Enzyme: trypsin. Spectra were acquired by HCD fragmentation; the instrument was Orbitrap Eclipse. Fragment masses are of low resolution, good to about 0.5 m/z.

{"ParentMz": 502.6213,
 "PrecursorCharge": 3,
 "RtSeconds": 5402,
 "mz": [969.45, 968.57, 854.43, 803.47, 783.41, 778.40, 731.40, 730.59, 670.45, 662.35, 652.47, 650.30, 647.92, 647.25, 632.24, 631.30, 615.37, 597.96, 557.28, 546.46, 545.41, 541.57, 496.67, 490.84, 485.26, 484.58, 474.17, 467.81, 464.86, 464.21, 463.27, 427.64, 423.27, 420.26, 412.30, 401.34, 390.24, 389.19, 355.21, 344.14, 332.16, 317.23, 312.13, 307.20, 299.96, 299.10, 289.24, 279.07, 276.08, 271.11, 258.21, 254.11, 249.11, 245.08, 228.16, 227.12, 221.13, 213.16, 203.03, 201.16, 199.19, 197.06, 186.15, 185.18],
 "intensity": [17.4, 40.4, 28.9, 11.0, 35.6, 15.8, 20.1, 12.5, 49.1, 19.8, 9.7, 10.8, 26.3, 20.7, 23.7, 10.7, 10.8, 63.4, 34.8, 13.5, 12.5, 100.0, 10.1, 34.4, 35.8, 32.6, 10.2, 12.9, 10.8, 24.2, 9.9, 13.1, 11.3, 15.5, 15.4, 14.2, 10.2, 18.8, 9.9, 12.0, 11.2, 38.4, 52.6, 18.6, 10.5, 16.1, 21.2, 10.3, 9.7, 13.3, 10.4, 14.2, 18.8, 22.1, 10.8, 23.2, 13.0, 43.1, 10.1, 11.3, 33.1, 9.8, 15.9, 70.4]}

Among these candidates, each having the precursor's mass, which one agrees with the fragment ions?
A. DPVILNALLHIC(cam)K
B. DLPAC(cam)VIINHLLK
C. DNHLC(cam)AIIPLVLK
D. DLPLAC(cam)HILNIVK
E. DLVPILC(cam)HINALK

A - DPVILNALLHIC(cam)K.

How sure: almost certain, 99%
Fragment annotation:
mz,ion
307.20,y2 +C(cam)K
420.26,y3 +I
557.28,y4 +H
670.45,y5 +L
783.41,y6 +L
854.43,y7 +A
968.57,y8 +N
485.26,y8^2
541.57,y9^2 +L
597.96,y10^2 +I
213.16,b2 +DP
312.13,b3 +V
185.18,a2
496.67,precursor-H2O^3
969.45,y8 isotope